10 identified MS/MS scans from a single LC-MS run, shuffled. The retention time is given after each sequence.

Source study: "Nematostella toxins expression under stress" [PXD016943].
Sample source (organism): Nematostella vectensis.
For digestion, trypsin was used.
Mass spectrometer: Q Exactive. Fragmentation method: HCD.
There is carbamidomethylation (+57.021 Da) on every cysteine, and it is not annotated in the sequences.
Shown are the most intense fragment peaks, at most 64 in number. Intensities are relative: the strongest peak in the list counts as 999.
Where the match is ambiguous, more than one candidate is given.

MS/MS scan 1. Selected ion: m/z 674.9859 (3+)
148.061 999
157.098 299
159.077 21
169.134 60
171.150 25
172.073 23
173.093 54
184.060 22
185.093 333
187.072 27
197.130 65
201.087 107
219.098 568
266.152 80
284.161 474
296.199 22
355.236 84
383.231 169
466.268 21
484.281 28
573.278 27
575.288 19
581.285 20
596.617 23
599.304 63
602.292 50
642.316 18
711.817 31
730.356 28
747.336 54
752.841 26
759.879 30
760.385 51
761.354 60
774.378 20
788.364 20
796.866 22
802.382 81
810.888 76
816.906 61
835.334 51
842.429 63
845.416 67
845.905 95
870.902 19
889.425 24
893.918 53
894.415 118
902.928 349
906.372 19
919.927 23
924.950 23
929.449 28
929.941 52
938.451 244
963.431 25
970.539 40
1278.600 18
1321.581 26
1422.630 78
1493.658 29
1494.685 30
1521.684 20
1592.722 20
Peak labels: y1 +E 148.061; y2 +A 219.098; y17²⁺ 919.927; b2 +SP 185.093; b3 +V 284.161; b4 +V 383.231; b5 +T 484.281; b6 +D 599.304; b8 +KD 842.429; b14²⁺ 759.879; b15²⁺ +N 816.906; b16²⁺ +G 845.416; b17²⁺ +D 902.928; b18²⁺ +A 938.451; y2-H2O 201.087; b3-H2O 266.152; b5-H2O 466.268; b17-H2O²⁺ 893.918; b17-NH3²⁺ 894.415; b18-H2O²⁺ 929.449; b18-NH3²⁺ 929.941; a2 157.098; a4 355.236; int(DA-CO) 159.077; int(PV-CO) 169.134; int(NG) 172.073; int(DA) 187.072; int(PV) 197.130; int(PVV) 296.199; b14²⁺ isotope 760.385
Potential peptides: {"SPVVTDKDKPHNAENGDAE": "99%"}
RT (min): 22.0

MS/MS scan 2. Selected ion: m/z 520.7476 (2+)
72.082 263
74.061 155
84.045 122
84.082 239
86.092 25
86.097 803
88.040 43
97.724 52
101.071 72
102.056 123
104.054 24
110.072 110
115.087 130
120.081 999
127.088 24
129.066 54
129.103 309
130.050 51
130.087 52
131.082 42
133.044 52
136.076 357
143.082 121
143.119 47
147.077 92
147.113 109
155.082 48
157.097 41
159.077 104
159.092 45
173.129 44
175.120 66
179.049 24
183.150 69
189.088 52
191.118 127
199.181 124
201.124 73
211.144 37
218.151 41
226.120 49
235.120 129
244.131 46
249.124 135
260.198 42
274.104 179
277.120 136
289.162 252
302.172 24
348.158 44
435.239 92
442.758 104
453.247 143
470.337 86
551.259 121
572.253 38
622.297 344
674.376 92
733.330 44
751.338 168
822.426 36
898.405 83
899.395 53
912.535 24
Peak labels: y1 +R 175.120; y2 +N 289.162; y4 +FD 551.259; y5 +A 622.297; y6 +E 751.338; y7 +F 898.405; b2 +AA 143.082; y6-H2O 733.330; a2 115.087; int(AFE) 348.158; immonium E-H2O 84.045; immonium D 88.040; immonium E 102.056; immonium F 120.081
Potential peptides: {"AAFEAFDNR": "99%"}
RT (min): 65.2

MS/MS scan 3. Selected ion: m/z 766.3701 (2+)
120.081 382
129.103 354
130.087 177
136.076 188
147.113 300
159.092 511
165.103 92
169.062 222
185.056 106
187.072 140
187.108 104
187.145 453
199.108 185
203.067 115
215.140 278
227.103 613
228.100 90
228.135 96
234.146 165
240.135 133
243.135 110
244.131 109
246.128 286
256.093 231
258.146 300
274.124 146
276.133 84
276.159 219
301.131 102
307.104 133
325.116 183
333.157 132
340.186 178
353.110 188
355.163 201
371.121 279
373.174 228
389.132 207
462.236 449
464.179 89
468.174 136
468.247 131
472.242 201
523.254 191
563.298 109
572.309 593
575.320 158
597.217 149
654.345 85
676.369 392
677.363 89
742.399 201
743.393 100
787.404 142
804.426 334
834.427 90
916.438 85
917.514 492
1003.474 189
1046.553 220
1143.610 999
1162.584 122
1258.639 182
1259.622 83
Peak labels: y1 +K 147.113; y2 +E 276.159; y3 +W 462.236; y4 +L 575.320; y5 +T 676.369; y6 +Q 804.426; y7 +L 917.514; y8 +E 1046.553; y9 +P 1143.610; y9²⁺ 572.309; y10 +D 1258.639; b2 +EG 187.072; b4 +SD 389.132; y1-H2O 129.103; y1-NH3 130.087; y2-H2O 258.146; y6-NH3 787.404; y9-H2O²⁺ 563.298; b2-H2O 169.062; b3-H2O 256.093; b4-H2O 371.121; b5-H2O 468.174; b6-H2O 597.217; int(SD-H2O) 185.056; int(TL-CO) 187.145; int(PE-CO) 199.108; int(SD) 203.067; int(TL) 215.140; int(PE) 227.103; int(EL) 243.135; int(PEL) 340.186; int(PELQ) 468.247; int(ELQT) 472.242; immonium W 159.092
Potential peptides: {"EGSDPELQTLWEK": "99%"}
RT (min): 96.8

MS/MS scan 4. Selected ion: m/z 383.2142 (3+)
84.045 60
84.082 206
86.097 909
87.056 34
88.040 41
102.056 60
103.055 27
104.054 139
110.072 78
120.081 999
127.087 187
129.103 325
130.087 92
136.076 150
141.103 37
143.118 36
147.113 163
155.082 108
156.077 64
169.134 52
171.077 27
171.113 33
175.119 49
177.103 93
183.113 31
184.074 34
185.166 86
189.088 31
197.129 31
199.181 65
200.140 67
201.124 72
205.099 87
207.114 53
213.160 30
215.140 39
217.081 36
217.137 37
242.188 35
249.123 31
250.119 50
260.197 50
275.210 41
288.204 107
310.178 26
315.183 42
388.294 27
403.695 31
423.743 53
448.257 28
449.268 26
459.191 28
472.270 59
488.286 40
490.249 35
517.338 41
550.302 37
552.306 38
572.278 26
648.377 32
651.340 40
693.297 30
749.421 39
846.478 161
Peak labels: y1 +K 147.113; y2 +K 275.210; y3 +L 388.294; y4 +E 517.338; y5 +M 648.377; y6 +T 749.421; y7 +P 846.478; y7²⁺ 423.743; y8²⁺ +P 472.270; y8³⁺ 315.183; b2 +FG 205.099; y1-H2O 129.103; y1-NH3 130.087; a2 177.103; int(GP-CO) 127.087; int(GP) 155.082; int(LK) 242.188; int(PTME) 459.191; int(PTMEL) 572.278; immonium E-H2O 84.045; immonium K-NH3 84.082; immonium L/I 86.097; immonium E 102.056; immonium M 104.054; immonium F 120.081
Potential peptides: {"FGPPTMELKK": "99%"}
RT (min): 47.5

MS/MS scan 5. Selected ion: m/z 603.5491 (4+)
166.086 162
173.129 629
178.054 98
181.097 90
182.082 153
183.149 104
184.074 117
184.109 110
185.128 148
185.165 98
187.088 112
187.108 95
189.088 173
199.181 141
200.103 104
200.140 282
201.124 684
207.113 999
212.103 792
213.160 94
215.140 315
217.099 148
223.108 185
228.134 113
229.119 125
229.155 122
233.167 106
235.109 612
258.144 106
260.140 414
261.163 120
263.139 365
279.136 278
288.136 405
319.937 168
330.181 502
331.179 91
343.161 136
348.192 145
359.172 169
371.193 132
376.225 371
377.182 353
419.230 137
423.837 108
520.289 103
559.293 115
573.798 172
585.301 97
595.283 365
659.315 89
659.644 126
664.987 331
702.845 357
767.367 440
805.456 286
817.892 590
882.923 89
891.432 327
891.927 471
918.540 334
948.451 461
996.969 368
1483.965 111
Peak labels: y4 520.289; y8²⁺ 573.798; y10²⁺ +EE 702.845; y11²⁺ +E 767.367; y12²⁺ +T 817.892; y13²⁺ +F 891.432; y14²⁺ +N 948.451; y15²⁺ +P 996.969; y15³⁺ 664.987; b2 +FS 235.109; b3 +L 348.192; b4 +A 419.230; y13-NH3²⁺ 882.923; b2-H2O 217.099; b3-H2O 330.181; a2 207.113; int(PNF) 359.172; y13²⁺ isotope 891.927
Potential peptides: {"FSLAPNFTEEEFRHWFTPR": "99%"}
RT (min): 121.4

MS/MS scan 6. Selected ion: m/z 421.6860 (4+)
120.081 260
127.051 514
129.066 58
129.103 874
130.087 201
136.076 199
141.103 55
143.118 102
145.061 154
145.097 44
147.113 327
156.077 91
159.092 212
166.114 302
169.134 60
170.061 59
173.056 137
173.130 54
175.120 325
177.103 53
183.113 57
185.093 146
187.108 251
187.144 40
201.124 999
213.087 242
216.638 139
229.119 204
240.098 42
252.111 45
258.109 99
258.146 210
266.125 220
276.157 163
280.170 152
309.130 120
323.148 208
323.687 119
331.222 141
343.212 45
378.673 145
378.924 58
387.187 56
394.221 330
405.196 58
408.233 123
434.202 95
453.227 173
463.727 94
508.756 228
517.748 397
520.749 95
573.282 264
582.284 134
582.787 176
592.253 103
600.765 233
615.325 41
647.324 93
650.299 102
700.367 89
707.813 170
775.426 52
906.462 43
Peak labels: y1 +R 175.120; y2 +R 331.222; y2²⁺ 166.114; y4²⁺ +LD 280.170; y7²⁺ +HDD 463.727; y8²⁺ +N 520.749; y9²⁺ +C 600.765; y10²⁺ +V 650.299; y11²⁺ +D 707.813; y12⁴⁺ +P 378.673; b2 +GD 173.056; y9-NH3²⁺ 592.253; a2 145.061; y12⁴⁺ isotope 378.924
Potential peptides: {"GDPDVCNHDDLDRR": "99%"}
Likely co-fragmented peptide: VEQMKEIEEK [z=3] - y1 147.113; b2 229.119; y2 276.157; y3 405.196; y5 647.324; y6 775.426; y7 906.462
RT (min): 37.0

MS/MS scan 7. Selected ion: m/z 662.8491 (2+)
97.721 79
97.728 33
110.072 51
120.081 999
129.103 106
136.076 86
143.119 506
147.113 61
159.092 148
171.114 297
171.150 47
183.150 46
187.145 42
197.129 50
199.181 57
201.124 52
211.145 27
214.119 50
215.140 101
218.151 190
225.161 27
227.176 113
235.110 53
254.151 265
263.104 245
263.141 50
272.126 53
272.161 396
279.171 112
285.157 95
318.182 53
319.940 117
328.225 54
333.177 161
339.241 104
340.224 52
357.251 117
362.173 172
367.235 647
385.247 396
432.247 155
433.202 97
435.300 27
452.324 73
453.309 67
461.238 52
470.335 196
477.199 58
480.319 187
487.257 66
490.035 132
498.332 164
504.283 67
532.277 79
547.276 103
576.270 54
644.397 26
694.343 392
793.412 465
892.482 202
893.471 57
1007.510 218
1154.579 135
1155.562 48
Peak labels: y1 +K 147.113; y2 +A 218.151; y3 +D 333.177; y4 +V 432.247; y5 +D 547.276; y6 +F 694.343; y7 +V 793.412; y8 +V 892.482; y9 +D 1007.510; y10 +F 1154.579; b2 +GL 171.114; b3 +F 318.182; b5 +DV 532.277; y1-H2O 129.103; y2-NH3 201.124; a2 143.119; a5 504.283; int(FD-CO) 235.110; int(FD) 263.104; int(FDV) 362.173; int(FDVV) 461.238; int(FDVD) 477.199; immonium F 120.081
Potential peptides: {"GLFDVVFDVDAK": "99%"}
RT (min): 135.5

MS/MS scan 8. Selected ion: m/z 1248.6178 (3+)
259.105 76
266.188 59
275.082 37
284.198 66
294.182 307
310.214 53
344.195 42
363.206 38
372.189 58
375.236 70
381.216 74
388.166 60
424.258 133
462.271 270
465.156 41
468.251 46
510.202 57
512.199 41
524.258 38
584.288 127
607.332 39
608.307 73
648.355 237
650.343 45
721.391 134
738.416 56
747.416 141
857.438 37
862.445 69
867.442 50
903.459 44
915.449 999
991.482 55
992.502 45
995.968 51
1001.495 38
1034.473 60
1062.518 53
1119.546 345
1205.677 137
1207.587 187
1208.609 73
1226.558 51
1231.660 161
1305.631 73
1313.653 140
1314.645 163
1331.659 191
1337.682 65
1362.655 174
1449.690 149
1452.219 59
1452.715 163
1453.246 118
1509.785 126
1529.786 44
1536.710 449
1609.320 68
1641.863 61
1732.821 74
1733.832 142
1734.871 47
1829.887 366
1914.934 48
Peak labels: y3 +SLR 375.236; y4 +S 462.271; y5 +W 648.355; y6 +V 747.416; y7 +D 862.445; y8 +E 991.482; y9 +A 1062.518; y10 +G 1119.546; y11 +W 1305.631; y12 +G 1362.655; y13 +S 1449.690; y14 +S 1536.710; y16 +PV 1732.821; y17 +P 1829.887; y17²⁺ 915.449; b3 +SNG 259.105; b4 +L 372.189; b8 738.416; b14 1331.659; b19 1914.934; y33-NH3²⁺ 1734.871; b7-NH3 608.307; b8-NH3 721.391; b14-H2O 1313.653; b14-NH3 1314.645; b16-H2O 1509.785; a4 344.195; int(NC) 275.082; int(PPV) 294.182; int(PVL) 310.214; int(PPVS) 381.216; int(INC) 388.166; int(PVIN) 424.258; int(PPVSS) 468.251; int(PVINC) 584.288; y16 isotope 1733.832
Potential peptides: {"SNGLGPVLSGNTSFPVINCPPVSSGWGAEDVWSSLR": "99%"}
RT (min): 145.8

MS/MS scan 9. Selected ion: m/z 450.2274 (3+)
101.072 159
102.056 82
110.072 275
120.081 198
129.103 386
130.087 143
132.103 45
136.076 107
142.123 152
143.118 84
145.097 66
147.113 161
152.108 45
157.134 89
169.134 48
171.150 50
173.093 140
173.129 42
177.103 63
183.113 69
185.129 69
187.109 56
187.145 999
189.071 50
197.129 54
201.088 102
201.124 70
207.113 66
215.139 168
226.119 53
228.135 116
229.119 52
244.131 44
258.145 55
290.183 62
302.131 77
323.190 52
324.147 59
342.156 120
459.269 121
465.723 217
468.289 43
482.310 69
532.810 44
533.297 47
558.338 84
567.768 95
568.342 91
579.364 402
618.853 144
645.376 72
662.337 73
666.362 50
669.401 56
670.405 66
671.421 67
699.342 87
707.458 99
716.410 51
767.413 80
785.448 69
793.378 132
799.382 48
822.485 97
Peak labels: y1 +K 147.113; y5 533.297; y6 +E 662.337; y7 +M 793.378; y8²⁺ +H 465.723; y10²⁺ +GF 567.768; b2 +TI 215.139; y1-H2O 129.103; y1-NH3 130.087; y2-H2O 258.145; b2-H2O 197.129; a2 187.145; int(GFH) 342.156; immonium E 102.056; immonium H 110.072; immonium F 120.081
Potential peptides: {"TIGFHMEGSLEK": "99%"}
RT (min): 68.5

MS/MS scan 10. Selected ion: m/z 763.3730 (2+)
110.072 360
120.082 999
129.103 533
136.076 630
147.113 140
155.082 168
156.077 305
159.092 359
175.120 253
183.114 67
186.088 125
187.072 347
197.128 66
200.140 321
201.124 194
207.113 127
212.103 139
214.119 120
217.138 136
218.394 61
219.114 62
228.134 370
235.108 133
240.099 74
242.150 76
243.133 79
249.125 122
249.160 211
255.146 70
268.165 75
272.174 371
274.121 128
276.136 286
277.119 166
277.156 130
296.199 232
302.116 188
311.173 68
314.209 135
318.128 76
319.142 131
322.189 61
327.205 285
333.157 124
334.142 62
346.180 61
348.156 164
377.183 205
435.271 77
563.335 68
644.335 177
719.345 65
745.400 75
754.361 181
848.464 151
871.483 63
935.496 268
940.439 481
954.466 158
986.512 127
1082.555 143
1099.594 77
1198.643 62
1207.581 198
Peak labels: y1 +R 175.120; y2 +F 322.189; y3 +L 435.271; y7 848.464; y8 +S 935.496; y9 +F 1082.555; b2-H2O 240.099; precursor-H2O²⁺ 754.361; immonium F 120.082
Potential peptides: {"QEGEFSGNELLFR": "99%"}
RT (min): 99.2